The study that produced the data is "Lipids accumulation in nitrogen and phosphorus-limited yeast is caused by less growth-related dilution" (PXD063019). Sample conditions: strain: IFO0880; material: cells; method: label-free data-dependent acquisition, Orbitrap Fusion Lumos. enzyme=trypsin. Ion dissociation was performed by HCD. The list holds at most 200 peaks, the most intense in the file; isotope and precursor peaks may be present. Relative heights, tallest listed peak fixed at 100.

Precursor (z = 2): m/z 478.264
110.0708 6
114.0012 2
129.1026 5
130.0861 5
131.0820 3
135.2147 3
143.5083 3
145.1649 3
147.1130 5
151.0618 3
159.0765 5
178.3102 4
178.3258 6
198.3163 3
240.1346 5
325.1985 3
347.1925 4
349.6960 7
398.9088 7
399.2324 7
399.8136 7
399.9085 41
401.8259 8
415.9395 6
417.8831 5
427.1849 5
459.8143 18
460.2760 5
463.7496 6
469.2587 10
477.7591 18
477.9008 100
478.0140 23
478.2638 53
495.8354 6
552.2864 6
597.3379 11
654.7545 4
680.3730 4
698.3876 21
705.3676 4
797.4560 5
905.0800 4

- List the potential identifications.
  GTVTHIAEK, probability 0.99

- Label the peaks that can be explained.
  147.1130,y(1)
347.1925,y(3)
460.2760,y(4)
597.3379,y(5)
698.3876,y(6)
349.6960,y(6)^2
797.4560,y(7)
399.2324,y(7)^2
159.0765,b(2)
680.3730,b(7)
129.1026,y(1)-H2O
130.0861,y(1)-NH3
240.1346,b(3)-H2O
131.0820,a(2)
469.2587,parent-H2O^2
478.2638,parent^2
110.0708,imm. H

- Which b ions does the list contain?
  b2 and b7.

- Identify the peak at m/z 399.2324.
  The ion at m/z 399.2324 is y(7)^2, corresponding to the last 7 residues (VTHIAEK), charge 2+.